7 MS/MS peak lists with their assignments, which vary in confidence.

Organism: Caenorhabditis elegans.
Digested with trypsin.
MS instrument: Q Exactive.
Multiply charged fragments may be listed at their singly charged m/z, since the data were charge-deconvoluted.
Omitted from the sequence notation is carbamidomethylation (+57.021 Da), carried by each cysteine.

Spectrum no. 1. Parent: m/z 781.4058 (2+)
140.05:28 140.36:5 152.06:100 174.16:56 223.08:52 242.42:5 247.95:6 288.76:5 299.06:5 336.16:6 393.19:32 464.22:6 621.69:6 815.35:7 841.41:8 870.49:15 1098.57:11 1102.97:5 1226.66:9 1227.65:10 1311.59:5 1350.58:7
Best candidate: [+27.9949]-GHIGAPMPGDVLELK (confidence 30%) or none of these (confidence 70%)
Measured neutral mass: 1560.797 Da
Annotation:
140.05 28 none
140.36 5 none
152.06 100 none
174.16 56 none
223.08 52 b2+
242.42 5 none
247.95 6 none
288.76 5 none
299.06 5 none
336.16 6 b3+
393.19 32 b4+
464.22 6 b5+
621.69 6 none
815.35 7 none
841.41 8 none
870.49 15 y8+
1098.57 11 y10+
1102.97 5 none
1226.66 9 y12+
1227.65 10 none
1311.59 5 none
1350.58 7 none

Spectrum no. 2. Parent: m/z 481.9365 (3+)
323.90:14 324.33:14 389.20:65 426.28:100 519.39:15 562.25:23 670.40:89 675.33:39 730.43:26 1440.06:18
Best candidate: RVGIPFVIDNEGK (confidence 90%)
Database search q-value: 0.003
Measured neutral mass: 1442.788 Da
Annotation:
323.90 14 none
324.33 14 none
389.20 65 none
426.28 100 b4+
519.39 15 none
562.25 23 y5+
670.40 89 b6+
675.33 39 y6+
730.43 26 none
1440.06 18 none

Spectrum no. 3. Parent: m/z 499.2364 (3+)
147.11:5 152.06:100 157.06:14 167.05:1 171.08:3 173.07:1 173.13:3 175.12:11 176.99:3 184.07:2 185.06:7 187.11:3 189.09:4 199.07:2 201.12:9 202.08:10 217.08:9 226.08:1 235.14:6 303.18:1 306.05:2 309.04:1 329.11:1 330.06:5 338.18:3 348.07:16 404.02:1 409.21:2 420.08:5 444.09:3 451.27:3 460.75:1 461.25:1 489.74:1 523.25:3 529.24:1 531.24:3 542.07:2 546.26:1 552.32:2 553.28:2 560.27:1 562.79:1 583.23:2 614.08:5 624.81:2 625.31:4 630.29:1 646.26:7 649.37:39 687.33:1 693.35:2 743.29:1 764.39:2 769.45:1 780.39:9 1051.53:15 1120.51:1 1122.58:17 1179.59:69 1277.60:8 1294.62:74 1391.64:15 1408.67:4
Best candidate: SNN[+0.9840]GAMRDPTIYR (confidence 90%)
Measured neutral mass: 1494.687 Da
Annotation:
147.11 5 none
152.06 100 none
157.06 14 none
167.05 1 none
171.08 3 none
173.07 1 none
173.13 3 none
175.12 11 y1+
176.99 3 none
184.07 2 b2-H2O+
185.06 7 b2-NH3+
187.11 3 none
189.09 4 none
199.07 2 none
201.12 9 none
202.08 10 b2+
217.08 9 none
226.08 1 none
235.14 6 none
303.18 1 none
306.05 2 none
309.04 1 none
329.11 1 none
330.06 5 none
338.18 3 y2+
348.07 16 none
404.02 1 none
409.21 2 none
420.08 5 none
444.09 3 none
451.27 3 y3+
460.75 1 y7++
461.25 1 none
489.74 1 none
523.25 3 none
529.24 1 none
531.24 3 none
542.07 2 none
546.26 1 none
552.32 2 none
553.28 2 none
560.27 1 none
562.79 1 none
583.23 2 none
614.08 5 none
624.81 2 none
625.31 4 none
630.29 1 none
646.26 7 none
649.37 39 y5+
687.33 1 none
693.35 2 none
743.29 1 none
764.39 2 y6+
769.45 1 none
780.39 9 none
1051.53 15 y8+
1120.51 1 none
1122.58 17 y9+
1179.59 69 y10+
1277.60 8 y11-NH3+
1294.62 74 y11+
1391.64 15 y12-NH3+
1408.67 4 y12+

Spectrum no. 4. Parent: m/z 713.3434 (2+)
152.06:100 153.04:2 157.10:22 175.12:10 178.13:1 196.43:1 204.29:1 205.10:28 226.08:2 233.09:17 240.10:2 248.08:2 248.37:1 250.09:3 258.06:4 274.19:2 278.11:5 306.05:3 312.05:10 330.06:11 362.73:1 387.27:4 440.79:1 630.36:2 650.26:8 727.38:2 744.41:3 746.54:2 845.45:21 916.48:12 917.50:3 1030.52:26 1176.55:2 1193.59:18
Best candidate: TMYNATNNELVR (confidence 99%)
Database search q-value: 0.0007
Measured neutral mass: 1424.672 Da
Annotation:
152.06 100 none
153.04 2 none
157.10 22 none
175.12 10 y1+
178.13 1 none
196.43 1 none
204.29 1 none
205.10 28 a2+
226.08 2 none
233.09 17 b2+
240.10 2 none
248.08 2 none
248.37 1 none
250.09 3 none
258.06 4 none
274.19 2 y2+
278.11 5 internal-YN
306.05 3 none
312.05 10 none
330.06 11 none
362.73 1 none
387.27 4 y3+
440.79 1 none
630.36 2 none
650.26 8 none
727.38 2 y6-NH3+
744.41 3 none
746.54 2 none
845.45 21 y7+
916.48 12 y8+
917.50 3 none
1030.52 26 y9+
1176.55 2 y10-NH3+
1193.59 18 y10+

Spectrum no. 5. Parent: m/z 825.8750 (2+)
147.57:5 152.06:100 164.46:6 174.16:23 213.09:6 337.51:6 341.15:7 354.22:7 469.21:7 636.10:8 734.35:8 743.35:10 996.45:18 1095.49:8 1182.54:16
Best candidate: PDQQSVFDLGCGEAK (confidence 90%)
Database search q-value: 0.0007
Measured neutral mass: 1649.735 Da
Annotation:
147.57 5 none
152.06 100 none
164.46 6 none
174.16 23 none
213.09 6 b2+
337.51 6 none
341.15 7 b3+
354.22 7 none
469.21 7 b4+
636.10 8 none
734.35 8 y7+
743.35 10 none
996.45 18 y9+
1095.49 8 none
1182.54 16 y11+

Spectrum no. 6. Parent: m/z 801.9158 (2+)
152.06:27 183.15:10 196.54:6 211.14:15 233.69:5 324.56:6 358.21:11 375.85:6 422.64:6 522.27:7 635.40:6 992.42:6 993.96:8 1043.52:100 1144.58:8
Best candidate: PLFTTPGSQQGSLGGR (confidence 90%)
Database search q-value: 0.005
Measured neutral mass: 1601.817 Da
Annotation:
152.06 27 none
183.15 10 a2+
196.54 6 none
211.14 15 b2+
233.69 5 none
324.56 6 none
358.21 11 b3+
375.85 6 none
422.64 6 none
522.27 7 y11++
635.40 6 none
992.42 6 none
993.96 8 none
1043.52 100 y11+
1144.58 8 y12+

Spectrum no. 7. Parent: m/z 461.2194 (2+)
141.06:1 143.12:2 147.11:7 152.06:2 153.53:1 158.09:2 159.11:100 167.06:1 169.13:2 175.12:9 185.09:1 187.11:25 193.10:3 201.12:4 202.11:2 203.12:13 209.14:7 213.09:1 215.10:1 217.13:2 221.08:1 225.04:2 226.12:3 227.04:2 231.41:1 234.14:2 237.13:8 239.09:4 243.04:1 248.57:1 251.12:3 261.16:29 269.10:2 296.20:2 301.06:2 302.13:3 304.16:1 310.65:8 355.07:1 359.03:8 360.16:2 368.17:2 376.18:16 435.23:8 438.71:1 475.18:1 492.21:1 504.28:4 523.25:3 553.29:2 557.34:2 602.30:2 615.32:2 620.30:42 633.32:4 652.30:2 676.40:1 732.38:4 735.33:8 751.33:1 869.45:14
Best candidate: SVDPFN[+0.9840]NK (confidence 95%)
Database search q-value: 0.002
Measured neutral mass: 920.424 Da
Annotation:
141.06 1 none
143.12 2 none
147.11 7 y1+
152.06 2 none
153.53 1 none
158.09 2 none
159.11 100 a2+
167.06 1 none
169.13 2 none
175.12 9 none
185.09 1 internal-DP-CO
187.11 25 b2+
193.10 3 none
201.12 4 none
202.11 2 none
203.12 13 none
209.14 7 none
213.09 1 internal-DP
215.10 1 internal-VD
217.13 2 none
221.08 1 none
225.04 2 none
226.12 3 none
227.04 2 none
231.41 1 none
234.14 2 none
237.13 8 none
239.09 4 none
243.04 1 none
248.57 1 none
251.12 3 none
261.16 29 y2+
269.10 2 none
296.20 2 none
301.06 2 none
302.13 3 b3+
304.16 1 none
310.65 8 y5++
355.07 1 none
359.03 8 none
360.16 2 internal-DPF
368.17 2 y6++
376.18 16 y3+
435.23 8 none
438.71 1 none
475.18 1 internal-DPFN[+0.9840]
492.21 1 none
504.28 4 none
523.25 3 y4+
553.29 2 none
557.34 2 none
602.30 2 none
615.32 2 none
620.30 42 y5+
633.32 4 none
652.30 2 none
676.40 1 none
732.38 4 none
735.33 8 y6+
751.33 1 none
869.45 14 none